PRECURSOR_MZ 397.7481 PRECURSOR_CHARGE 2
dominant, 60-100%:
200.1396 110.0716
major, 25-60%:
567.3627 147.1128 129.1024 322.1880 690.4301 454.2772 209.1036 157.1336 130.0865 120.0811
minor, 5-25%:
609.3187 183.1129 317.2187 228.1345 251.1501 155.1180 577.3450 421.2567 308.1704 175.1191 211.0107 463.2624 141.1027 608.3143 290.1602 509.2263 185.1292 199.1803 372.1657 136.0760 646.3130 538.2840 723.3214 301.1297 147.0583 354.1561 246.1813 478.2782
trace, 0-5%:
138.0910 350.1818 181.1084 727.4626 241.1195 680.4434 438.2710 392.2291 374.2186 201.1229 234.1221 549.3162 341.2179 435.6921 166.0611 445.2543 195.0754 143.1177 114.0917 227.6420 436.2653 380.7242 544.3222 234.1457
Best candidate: NLIHAVK
ID confidence: 99%
Modified residues: none
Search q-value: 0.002
Source protein: Poly(glycerol-phosphate) alpha-glucosyltransferase (tagE, P13484)
Location: 361-367
Species: Bacillus subtilis
Neutral mass: 793.482 Da
Residues whose order the peaks leave open: none
Fragment assignments: 110.0716 [H immonium]; 129.1024 [y1-H2O]; 130.0865 [y1-NH3]; 147.1128 [y1]; 181.1084 [internal HA-CO]; 200.1396 [a2]; 209.1036 [internal HA]; 227.6420 [y4++]; 228.1345 [b2]; 246.1813 [y2]; 251.1501 [internal IH]; 308.1704 [internal HAV]; 317.2187 [y3]; 322.1880 [internal IHA]; 341.2179 [b3]; 421.2567 [internal IHAV]; 436.2653 [y4-H2O]; 454.2772 [y4]; 478.2782 [b4]; 549.3162 [b5]; 567.3627 [y5]; 680.4434 [y6]

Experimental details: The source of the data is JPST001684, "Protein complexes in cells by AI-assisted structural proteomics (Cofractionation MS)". Sampled organism(s): Bacillus subtilis subsp. subtilis str. 168. Sample details: strain: 168. Digestion protease: trypsin. What were the spectra measured on? Q Exactive.